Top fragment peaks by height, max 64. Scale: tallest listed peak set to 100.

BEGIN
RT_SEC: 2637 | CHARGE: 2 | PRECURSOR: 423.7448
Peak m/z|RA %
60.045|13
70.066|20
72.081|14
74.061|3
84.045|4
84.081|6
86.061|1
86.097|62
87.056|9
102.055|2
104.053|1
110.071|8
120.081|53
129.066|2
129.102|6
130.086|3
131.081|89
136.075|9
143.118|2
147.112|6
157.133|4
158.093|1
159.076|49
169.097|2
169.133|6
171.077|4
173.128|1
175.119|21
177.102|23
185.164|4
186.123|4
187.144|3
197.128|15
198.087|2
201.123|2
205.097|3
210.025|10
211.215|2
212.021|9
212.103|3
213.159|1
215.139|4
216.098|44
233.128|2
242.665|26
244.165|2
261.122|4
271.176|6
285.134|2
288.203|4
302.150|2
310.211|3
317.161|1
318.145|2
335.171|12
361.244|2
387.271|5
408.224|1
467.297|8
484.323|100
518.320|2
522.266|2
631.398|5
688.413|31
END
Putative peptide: SAGFPVIR
Match confidence: 99%
Formula: C39H63N11O10
Mass error: -1.1 ppm
Bonds covered: 6 of 7
Precursor neutral mass: 845.475 Da
Order taken from the database: S1-A2
Interpreted peaks:
175.12 → y1
288.20 → y2
387.27 → y3
484.32 → y4
242.67 → y4 2+
631.40 → y5
688.41 → y6
159.08 → b2
216.10 → b3
158.09 → y1-NH3
271.18 → y2-NH3
467.30 → y4-NH3
198.09 → b3-H2O
60.05 → a1
131.08 → a2
129.07 → int. AG
169.13 → int. PV-CO
177.10 → int. GF-CO
185.16 → int. VI-CO
197.13 → int. PV
205.10 → int. GF
213.16 → int. VI
302.15 → int. GFP
310.21 → int. PVI
70.07 → immonium P
72.08 → immonium V
86.10 → immonium L/I
120.08 → immonium F

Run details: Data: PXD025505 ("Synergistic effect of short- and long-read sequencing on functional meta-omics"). Recorded for this sample: organism: human gut metagenome; material: feces; clinical group: healthy; extract: protein fraction from sequential DNA/RNA/protein extraction, in-gel tryptic digest. The protease used was trypsin. Note that the instrument was Q Exactive HF.